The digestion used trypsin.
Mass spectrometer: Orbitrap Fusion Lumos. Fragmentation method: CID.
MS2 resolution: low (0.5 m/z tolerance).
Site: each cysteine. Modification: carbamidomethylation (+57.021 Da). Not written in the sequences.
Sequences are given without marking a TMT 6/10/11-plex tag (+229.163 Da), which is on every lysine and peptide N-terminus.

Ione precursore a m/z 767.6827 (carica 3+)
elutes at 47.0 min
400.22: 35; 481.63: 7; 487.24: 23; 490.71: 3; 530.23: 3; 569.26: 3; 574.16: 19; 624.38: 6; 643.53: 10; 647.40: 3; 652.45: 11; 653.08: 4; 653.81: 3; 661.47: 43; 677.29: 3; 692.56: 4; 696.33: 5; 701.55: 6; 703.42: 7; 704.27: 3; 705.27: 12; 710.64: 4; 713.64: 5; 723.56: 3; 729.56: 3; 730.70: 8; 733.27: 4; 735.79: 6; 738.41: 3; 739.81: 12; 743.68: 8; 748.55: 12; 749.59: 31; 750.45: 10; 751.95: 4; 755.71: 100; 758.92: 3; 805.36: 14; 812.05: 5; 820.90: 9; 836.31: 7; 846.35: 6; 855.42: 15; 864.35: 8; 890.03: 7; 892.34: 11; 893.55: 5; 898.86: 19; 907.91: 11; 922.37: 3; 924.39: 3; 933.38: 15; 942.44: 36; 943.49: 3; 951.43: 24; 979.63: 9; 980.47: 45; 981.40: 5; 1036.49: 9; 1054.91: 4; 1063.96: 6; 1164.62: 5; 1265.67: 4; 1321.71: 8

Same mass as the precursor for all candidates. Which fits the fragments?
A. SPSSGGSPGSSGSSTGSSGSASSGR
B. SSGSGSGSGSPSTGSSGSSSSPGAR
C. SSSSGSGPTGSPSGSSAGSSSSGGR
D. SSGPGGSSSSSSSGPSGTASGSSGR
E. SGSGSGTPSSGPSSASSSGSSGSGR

SSGSGSGSGSPSTGSSGSSSSPGAR, option B.

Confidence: almost certain, 99%
Fragment annotation:
980.47,b10
661.47,y7 or y15(2+)
942.44,b21-H2O(2+)
400.22,y4
951.43,b21(2+)
487.24,y5
574.16,y6 or b12-H2O(2+)
898.86,b20-H2O(2+)
855.42,b19-H2O(2+)
805.36,y9
748.55,y8
739.81,b16-H2O(2+)
705.27,b15(2+) or y16(2+)
892.34,y10
652.45,y15-H2O(2+)
907.91,b20(2+)
979.63,y11
820.90,b18(2+)
1036.49,y12
1321.71,y15
836.31,b8
1063.96,b24(2+)
1164.62,b12
981.40,b10 iso1
692.56,b6
1265.67,b13
733.27,y17(2+)
569.26,y13(2+)